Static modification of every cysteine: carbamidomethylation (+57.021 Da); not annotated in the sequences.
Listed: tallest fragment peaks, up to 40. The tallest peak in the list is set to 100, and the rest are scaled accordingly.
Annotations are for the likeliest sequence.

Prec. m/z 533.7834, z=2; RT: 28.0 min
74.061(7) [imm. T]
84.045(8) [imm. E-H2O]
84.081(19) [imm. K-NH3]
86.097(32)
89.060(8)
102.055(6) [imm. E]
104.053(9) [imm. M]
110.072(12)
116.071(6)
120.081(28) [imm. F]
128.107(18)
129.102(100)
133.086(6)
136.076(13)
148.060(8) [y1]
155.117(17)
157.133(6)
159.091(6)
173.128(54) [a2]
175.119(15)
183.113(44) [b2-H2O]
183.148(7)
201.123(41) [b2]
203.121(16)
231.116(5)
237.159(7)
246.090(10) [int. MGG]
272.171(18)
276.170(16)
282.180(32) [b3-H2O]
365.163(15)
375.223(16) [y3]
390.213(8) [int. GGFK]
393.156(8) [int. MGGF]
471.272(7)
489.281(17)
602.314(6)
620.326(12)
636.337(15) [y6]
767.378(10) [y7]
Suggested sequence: VTVMGGFKVE
Estimated confidence: secure
Other contenders: none
PTMs: none | Elemental formula: C48H79N11O14S | Monoisotopic mass: 1065.5529 Da | Bond coverage: 5 of 9 | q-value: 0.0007 | From protein: Glycoprotein hormones alpha chain (CGA, P01215) | Protein positions: 92-101 | Species: Homo sapiens | Precursor neutral mass: 1065.552 Da | Cleavage: one end was not made by the enzyme | Order not fixed by the main ion series: V1-T2, G5-F7, K8-V9

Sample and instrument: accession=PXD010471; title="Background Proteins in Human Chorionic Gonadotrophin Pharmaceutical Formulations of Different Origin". This sample is of Homo sapiens origin. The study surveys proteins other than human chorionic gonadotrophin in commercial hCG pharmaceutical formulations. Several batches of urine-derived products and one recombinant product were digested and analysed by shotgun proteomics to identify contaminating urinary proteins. Protein cleavage by trypsin. Fragmentation by HCD; spectra measured on Q Exactive.